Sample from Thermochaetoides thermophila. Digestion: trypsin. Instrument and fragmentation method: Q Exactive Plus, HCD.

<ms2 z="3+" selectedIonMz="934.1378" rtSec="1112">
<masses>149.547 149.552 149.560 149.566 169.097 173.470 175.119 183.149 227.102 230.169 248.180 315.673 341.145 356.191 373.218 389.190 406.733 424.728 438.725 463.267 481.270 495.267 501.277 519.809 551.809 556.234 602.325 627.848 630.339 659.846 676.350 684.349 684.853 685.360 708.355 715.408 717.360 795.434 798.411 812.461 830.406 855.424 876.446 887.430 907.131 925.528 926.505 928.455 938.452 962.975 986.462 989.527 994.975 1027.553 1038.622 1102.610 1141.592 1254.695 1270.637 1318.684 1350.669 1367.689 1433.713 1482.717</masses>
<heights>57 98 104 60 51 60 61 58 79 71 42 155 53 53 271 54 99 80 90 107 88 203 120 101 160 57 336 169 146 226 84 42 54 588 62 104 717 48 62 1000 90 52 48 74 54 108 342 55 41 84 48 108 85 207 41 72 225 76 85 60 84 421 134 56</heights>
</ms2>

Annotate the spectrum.
- y1, 175.119
- y3, 373.218
- y4, 501.277
- y5, 602.325
- y6, 715.408
- y7, 812.461
- y7++, 406.733
- y8, 926.505
- y9, 1027.553
- y10, 1141.592
- y11, 1270.637
- y12, 1367.689
- y12++, 684.349
- y13, 1482.717
- y17++, 962.975
- b3, 630.339
- b3++, 315.673
- b4++, 389.190
- b5, 876.446
- b5++, 438.725
- b6, 989.527
- b6++, 495.267
- b7, 1102.610
- b7++, 551.809
- b9, 1318.684
- b9++, 659.846
- b10, 1433.713
- b10++, 717.360
- b12++, 830.406
- b13++, 887.430
- b15++, 994.975
- y3-NH3, 356.191
- y7-NH3, 795.434
- y12-NH3, 1350.669
- b6-CH4SO, 925.528
- b9-CH4SO, 1254.695
- b10-H2O++, 708.355
- b15-NH3++, 986.462
- precursor-NH3+++, 928.455
- PE internal, 227.102
- PEN internal, 341.145
- PENTN internal, 556.234
- intact tag, 230.169
- y12++ iso1, 684.853

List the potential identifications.
(+229.16)-REDM(+15.99)VILTDDPENTNPITQPTR - 0.99

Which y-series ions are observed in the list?
y1, y3, y4, y5, y6, y7, y8, y9, y10, y11, y12, y13 and y17.

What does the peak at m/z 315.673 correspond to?
At m/z 315.673 the ion is b3++, which denotes the first 3 residues (RED), charge 2+.

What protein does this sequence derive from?
Peptidase C14 caspase domain-containing protein (CTHT_0074520, G0SI51, Chaetomium thermophilum), residues 155 to 176.